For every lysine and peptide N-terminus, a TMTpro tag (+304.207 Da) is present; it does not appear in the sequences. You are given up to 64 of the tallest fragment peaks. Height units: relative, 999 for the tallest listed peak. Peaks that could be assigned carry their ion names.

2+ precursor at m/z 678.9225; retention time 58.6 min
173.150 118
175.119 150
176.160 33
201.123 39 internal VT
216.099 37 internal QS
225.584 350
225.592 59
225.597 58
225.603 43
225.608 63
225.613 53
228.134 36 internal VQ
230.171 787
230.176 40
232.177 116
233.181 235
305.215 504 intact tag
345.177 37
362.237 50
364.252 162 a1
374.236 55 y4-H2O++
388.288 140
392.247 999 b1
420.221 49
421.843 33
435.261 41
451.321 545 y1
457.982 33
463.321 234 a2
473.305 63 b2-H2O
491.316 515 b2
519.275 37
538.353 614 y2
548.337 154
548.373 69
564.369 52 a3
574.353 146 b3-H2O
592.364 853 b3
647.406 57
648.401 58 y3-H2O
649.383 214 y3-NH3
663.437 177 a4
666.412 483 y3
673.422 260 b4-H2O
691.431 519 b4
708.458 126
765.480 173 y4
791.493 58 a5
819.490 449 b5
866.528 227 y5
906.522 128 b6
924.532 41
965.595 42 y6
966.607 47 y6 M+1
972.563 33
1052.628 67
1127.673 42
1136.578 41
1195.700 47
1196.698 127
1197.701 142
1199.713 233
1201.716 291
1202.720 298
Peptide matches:
1. SVTVQSK (confidence 99%)
Molecular formula: C47[13C]14H107N11[15N]4O18 | Calculated mass: 1355.8270 Da | Source protein: Small ribosomal subunit protein uS9m (Mrps9, A6INQ7) | Species: Rattus norvegicus

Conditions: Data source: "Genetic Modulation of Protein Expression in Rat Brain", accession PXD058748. Material from Rattus norvegicus was analysed. Recorded for this sample: material: whole brain. Digestion protease: trypsin. Spectra from Orbitrap Fusion, fragmentation method HCD.